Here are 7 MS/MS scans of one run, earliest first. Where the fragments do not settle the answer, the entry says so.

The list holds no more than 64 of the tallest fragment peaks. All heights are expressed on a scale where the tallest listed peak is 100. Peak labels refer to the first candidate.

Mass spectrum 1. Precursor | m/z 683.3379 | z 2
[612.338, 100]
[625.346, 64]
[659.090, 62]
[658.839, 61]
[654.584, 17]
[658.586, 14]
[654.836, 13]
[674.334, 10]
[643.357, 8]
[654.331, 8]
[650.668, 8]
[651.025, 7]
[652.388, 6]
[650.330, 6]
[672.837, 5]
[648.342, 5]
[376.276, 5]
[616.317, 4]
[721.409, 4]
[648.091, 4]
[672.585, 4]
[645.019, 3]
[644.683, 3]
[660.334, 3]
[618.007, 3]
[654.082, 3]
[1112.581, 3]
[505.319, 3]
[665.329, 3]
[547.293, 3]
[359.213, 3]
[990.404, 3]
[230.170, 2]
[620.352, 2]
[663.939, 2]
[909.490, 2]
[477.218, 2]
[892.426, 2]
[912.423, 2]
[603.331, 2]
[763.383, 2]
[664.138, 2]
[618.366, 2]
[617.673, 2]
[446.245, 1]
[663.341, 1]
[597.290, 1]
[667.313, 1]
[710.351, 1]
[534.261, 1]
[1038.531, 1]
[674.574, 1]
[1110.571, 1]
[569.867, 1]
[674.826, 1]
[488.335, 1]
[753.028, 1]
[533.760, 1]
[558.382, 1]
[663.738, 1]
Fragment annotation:
230.170	tag ion
359.213	b1
376.276	y1
446.245	b2
505.319	y2
547.293	b3
616.317	b4-98
652.388	y3
674.334	parent-18^2
674.826	parent-17^2
721.409	y4-98
763.383	b5-98
892.426	b6-98
909.490	y6-98
990.404	b6
Leading candidate: [TMT6plex]-ESTS[Phospho]FEK[TMT6plex], highly likely
Theoretical neutral mass: 1364.6631 Da
Mass error: -1.3 ppm
Share of listed intensity explained: 10%
Bond coverage: 6 of 6

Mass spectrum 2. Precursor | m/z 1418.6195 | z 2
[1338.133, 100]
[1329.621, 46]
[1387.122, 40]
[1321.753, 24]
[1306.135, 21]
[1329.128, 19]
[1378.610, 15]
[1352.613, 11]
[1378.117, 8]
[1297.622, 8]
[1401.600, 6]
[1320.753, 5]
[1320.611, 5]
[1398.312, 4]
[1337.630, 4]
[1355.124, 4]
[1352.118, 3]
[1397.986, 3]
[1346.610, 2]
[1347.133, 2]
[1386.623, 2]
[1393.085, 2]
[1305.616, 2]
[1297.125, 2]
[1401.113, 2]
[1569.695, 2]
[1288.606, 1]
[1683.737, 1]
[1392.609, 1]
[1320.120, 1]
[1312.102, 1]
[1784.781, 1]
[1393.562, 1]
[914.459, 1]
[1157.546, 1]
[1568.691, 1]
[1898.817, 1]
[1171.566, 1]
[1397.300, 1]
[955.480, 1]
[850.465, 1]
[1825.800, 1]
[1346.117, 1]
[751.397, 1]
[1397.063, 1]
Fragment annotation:
751.397	y4
850.465	y5-64
914.459	y5
955.480	b7-98
1157.546	y7
1386.623	parent-64^2
1568.691	y10
1569.695	y10 iso1
Leading candidate: [TMT6plex]-SIS[Phospho]NNNNTNTYM[Oxidation]NEYNNM[Oxidation]K[TMT6plex], about even; alternatively [TMT6plex]-S[Phospho]ISNNNNTNTYM[Oxidation]NEYNNM[Oxidation]K[TMT6plex], about even; alternatively [TMT6plex]-SISNNNNT[Phospho]NTYM[Oxidation]NEYNNM[Oxidation]K[TMT6plex], less likely

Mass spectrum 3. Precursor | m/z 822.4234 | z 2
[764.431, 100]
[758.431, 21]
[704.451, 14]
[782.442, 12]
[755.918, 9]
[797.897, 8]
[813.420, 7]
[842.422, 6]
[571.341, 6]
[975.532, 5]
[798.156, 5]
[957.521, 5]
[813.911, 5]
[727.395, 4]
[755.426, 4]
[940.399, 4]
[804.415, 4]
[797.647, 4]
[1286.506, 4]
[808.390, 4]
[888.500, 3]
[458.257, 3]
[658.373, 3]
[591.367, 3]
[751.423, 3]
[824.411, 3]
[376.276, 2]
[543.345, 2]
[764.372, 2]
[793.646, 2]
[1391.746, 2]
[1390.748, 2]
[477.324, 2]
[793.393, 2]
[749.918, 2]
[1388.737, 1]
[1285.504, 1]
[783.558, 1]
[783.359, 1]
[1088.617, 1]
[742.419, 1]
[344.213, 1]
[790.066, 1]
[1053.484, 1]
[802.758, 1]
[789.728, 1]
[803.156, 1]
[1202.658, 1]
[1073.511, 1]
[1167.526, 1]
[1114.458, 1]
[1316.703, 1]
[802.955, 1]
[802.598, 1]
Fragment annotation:
344.213	b1
376.276	y1
458.257	b2
477.324	y2
543.345	a3
571.341	b3
591.367	y3
658.373	b4
704.451	y4
727.395	b5-98
813.420	parent-18^2
813.911	parent-17^2
842.422	b6-98
888.500	y6-98
940.399	b6
975.532	y7-98
1053.484	b7
1073.511	y7
1088.617	y8-98
1167.526	b8
1202.658	y9-98
Leading candidate: [TMT6plex]-NNISS[Phospho]DINTK[TMT6plex], almost certain
Theoretical neutral mass: 1642.8333 Da
Mass error: -0.6 ppm
Share of listed intensity explained: 27%
Bond coverage: 8 of 9

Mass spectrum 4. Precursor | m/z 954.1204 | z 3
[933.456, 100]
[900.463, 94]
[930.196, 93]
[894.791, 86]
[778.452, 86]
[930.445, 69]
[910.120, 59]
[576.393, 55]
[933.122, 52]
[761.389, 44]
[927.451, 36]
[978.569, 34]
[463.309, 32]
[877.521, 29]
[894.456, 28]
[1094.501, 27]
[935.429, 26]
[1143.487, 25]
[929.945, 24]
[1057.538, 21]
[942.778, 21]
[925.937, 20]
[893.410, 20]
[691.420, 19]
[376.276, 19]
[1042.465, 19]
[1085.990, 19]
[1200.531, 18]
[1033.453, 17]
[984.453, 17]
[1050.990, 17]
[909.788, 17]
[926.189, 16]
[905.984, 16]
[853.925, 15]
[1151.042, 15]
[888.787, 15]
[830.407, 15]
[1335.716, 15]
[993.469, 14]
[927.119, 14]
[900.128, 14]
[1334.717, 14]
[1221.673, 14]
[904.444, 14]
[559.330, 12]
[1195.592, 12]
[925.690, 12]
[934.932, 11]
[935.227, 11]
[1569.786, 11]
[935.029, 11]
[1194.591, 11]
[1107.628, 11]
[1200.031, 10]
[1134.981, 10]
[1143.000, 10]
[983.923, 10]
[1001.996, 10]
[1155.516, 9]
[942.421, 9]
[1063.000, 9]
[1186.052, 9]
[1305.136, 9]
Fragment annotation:
376.276	y1
463.309	y2
559.330	b3
576.393	y3
691.420	y4
761.389	b5
778.452	y5
830.407	b6-98
877.521	y6
978.569	y7
1057.538	b8-98
1155.516	b8
1194.591	b9-98
1195.592	b9-98 iso1
1334.717	y10
1335.716	y10 iso1
Leading candidate: [TMT6plex]-DTLSDS[Phospho]LNHSM[Oxidation]NNQTVSDISK[TMT6plex], highly likely
Theoretical neutral mass: 2859.3363 Da
Mass error: +1.1 ppm
Share of listed intensity explained: 26%
Bond coverage: 11 of 20

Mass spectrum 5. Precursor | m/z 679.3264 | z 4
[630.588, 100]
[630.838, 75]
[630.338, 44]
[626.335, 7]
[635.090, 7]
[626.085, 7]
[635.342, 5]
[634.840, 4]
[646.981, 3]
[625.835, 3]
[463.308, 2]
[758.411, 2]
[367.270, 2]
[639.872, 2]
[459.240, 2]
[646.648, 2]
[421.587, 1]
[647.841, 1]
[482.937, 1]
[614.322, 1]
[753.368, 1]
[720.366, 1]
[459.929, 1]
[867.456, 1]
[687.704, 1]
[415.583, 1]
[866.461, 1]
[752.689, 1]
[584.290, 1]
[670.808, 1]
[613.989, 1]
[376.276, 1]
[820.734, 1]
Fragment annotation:
367.270	y2^2
376.276	y1
421.587	y6^3
459.240	b2
459.929	y7^3
752.689	y13^3
866.461	b5
Leading candidate: [TMT6plex]-NDFFLHS[Phospho]S[Phospho]DEERDK[TMT6plex]K[TMT6plex], highly likely
Theoretical neutral mass: 2713.2759 Da
Mass error: +0.2 ppm
Share of listed intensity explained: 3%
Bond coverage: 6 of 14

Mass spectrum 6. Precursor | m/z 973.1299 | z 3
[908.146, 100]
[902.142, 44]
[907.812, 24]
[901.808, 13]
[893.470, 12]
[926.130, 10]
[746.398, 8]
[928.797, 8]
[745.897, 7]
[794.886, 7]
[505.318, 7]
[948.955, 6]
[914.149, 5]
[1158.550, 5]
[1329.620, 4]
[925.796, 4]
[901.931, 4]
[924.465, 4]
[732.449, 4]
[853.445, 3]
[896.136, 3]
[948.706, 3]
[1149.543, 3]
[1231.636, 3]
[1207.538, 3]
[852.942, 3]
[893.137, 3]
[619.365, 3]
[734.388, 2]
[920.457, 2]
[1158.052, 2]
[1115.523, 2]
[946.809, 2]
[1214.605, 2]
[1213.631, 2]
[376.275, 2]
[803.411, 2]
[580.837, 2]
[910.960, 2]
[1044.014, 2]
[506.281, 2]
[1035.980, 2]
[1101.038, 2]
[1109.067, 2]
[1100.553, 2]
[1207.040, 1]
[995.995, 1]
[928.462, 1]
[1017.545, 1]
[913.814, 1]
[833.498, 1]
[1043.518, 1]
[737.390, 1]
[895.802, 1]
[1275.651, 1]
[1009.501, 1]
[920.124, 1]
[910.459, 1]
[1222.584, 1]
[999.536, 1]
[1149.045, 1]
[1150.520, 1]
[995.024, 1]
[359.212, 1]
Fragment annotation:
359.212	b1
376.275	y1
505.318	y2
506.281	b2
580.837	y6-98^2
619.365	b3
732.449	b4
734.388	y4
745.897	y9-98^2
746.398	y9-98^2 iso1
794.886	y9^2
803.411	y5-98
833.498	b5
852.942	y11-98^2
853.445	y11-98^2 iso1
901.931	y11^2
910.459	y12-98^2
910.960	y12-98^2 iso1
1017.545	b7-98
1043.518	b14-98^2
1044.014	b14-98^2 iso1
1115.523	b7
1158.052	b16-98^2
1158.550	b16-98^2 iso1
1207.040	b16^2
1207.538	b16^2 iso1
1231.636	b9-98
1329.620	b9
Leading candidate: [TMT6plex]-EFIITS[Phospho]DVDSNEK[TMT6plex]S[Phospho]NDEK[TMT6plex], highly likely
Theoretical neutral mass: 2916.3651 Da
Mass error: +0.9 ppm
Share of listed intensity explained: 24%
Bond coverage: 10 of 17

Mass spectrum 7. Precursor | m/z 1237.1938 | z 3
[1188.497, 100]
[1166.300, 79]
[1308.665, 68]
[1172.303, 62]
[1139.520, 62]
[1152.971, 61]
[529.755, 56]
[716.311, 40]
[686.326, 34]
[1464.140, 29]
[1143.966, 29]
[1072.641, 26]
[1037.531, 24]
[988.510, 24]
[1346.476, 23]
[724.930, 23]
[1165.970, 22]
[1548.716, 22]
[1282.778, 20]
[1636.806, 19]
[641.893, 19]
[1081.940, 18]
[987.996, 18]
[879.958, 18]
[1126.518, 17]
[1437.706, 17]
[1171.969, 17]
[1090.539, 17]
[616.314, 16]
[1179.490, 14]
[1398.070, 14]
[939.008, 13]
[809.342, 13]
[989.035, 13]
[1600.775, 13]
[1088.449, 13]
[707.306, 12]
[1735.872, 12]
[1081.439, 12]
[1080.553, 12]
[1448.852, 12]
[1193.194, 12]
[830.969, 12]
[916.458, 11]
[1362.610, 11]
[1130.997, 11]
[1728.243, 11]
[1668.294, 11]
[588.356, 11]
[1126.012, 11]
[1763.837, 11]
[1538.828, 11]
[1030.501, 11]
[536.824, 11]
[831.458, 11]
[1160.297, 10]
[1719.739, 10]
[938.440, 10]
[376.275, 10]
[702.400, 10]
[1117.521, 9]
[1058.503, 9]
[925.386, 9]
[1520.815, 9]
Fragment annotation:
376.275	y1
686.326	b4-17
916.458	b6
1030.501	b7
1081.439	y15^2
1081.940	y15^2 iso1
1165.970	y17-17^2
1346.476	y8
1362.610	b10
1548.716	b12
Leading candidate: [TMT6plex]-TNEENVNSMNSVNNVNNFIDDNS[Phospho]YES[Phospho]K[TMT6plex], more likely than not; alternatively [TMT6plex]-TNEENVNSMNSVNNVNNFIDDNSY[Phospho]ES[Phospho]K[TMT6plex], less likely

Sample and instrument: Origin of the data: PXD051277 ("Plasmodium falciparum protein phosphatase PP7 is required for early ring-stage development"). Taxonomy: Plasmodium falciparum 3D7. Experimental condition: strain: 3D7 DiCre PP7-HA:loxP; material: schizonts (saponin-lysed parasite pellet); medium: RPMI 1640 with Albumax II in human erythrocytes; extract: SMOAC phosphopeptide enrichment, basic reversed-phase fractionation; tmt channels: vehicle (DMSO) vs rapamycin-induced PP7 disruption, 5 each; fraction: fraction 4. The enzyme used for digestion was trypsin. How were the spectra acquired? On Orbitrap Eclipse, using CID.